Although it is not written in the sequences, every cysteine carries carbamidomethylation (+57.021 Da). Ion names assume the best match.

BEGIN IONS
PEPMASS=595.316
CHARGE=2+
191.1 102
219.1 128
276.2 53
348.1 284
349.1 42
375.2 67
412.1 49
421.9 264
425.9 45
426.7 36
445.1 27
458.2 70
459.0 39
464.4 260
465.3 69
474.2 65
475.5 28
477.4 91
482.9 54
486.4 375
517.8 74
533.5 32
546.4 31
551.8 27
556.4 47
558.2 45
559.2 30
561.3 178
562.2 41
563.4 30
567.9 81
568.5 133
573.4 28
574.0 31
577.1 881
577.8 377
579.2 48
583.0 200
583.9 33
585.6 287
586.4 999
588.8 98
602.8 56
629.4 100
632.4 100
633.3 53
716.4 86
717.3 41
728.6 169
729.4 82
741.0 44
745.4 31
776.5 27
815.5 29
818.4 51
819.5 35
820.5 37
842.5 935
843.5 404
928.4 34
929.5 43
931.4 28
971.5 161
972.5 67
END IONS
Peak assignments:
ion	m/z
y(2)	276.2
y(3)	375.2
y(4)	474.2
y(5)	561.3
y(6)	632.4
y(7)	745.4
y(8)	842.5
y(8)²⁺	421.9
y(9)	971.5
y(9)²⁺	486.4
y(10)²⁺	551.8
b(2)	219.1
b(3)	348.1
b(4)	445.1
b(5)	558.2
b(6)	629.4
b(7)	716.4
b(8)	815.5
y(9)-H2O²⁺	477.4
a(2)	191.1
parent-H2O²⁺	586.4
y(5)+i	562.2
y(6)+i	633.3
b(7)+i	717.3
y(8)+i	843.5
y(9)+i	972.5
Best match: SMEPLASVVTR, probability 99%
Molecular formula: C50H88N14O17S
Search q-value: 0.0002
Taxon: Chlamydomonas reinhardtii
Measured neutral mass: 1188.617 Da

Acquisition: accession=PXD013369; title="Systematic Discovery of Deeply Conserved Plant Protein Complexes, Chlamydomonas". Sampled organism(s): Chlamydomonas reinhardtii. Conditions of this sample: run type: fraction series; strain: UTEX 2337 (cell wall-less); material: whole cells; extract: nuclear extract (CelLytic PN kit); method: size exclusion fractionation (BioSep-SEC-s4000), Orbitrap Fusion; fraction: 14. The proteins had been digested by trypsin. The fragment scans are low resolution (about ±0.5 m/z).